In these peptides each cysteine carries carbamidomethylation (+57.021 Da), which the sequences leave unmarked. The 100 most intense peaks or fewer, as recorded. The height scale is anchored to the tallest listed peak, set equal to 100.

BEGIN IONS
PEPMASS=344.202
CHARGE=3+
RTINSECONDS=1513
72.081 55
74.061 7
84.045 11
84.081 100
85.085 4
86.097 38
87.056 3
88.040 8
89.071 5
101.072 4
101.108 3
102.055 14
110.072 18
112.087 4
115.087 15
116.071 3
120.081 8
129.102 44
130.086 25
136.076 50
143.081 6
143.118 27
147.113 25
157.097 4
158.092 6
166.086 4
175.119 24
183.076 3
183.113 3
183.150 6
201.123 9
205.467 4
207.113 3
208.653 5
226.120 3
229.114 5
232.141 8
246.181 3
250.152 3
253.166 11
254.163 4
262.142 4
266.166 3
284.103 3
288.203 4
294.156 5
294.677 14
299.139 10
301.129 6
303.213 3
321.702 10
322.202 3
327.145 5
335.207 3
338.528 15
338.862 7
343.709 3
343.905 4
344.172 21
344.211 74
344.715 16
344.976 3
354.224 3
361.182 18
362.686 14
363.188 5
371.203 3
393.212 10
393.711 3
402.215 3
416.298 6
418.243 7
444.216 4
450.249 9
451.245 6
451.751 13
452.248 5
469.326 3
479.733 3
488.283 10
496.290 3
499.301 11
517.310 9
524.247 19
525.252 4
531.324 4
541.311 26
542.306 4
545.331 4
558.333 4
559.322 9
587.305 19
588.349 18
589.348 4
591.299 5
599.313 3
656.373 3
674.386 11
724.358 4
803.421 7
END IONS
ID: KVEEELRK
Est. probability: 99%
PTMs: none
Formula: C44H79N13O15
Theoretical neutral mass: 1029.5819 Da
Explained intensity: 39%
Bonds covered: 7 of 7
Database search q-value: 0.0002
Source protein: General transcription factor 3C polypeptide 5 (GTF3C5, Q9Y5Q8)
Position in protein: 249-256
Species: Homo sapiens
Explained peaks:
immonium V: 72.081
y1++: 74.061
immonium E-H2O: 84.045
immonium K-NH3: 84.081
immonium K-NH3 iso1: 85.085
immonium L/I: 86.097
a1: 101.108
immonium E: 102.055
immonium R-NH3: 112.087
y1-H2O: 129.102
y1-NH3: 130.086
y1: 147.113
y3++: 208.653
y2: 303.213
prec-NH3+++: 338.528
prec-NH3+++ iso1: 338.862
y6-H2O++: 393.212
y6-H2O++ iso1: 393.711
y6++: 402.215
y3: 416.298
y7++: 451.751
y7++ iso1: 452.248
y4: 545.331
y5-H2O: 656.373
y5: 674.386
y6: 803.421

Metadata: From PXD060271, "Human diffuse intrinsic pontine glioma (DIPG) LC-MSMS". The sample under study is from Homo sapiens. Sample conditions: material: cells; extract: anti-Flag immunoprecipitation. Protease: trypsin. MS instrument: Q Exactive HF | fragmentation: HCD.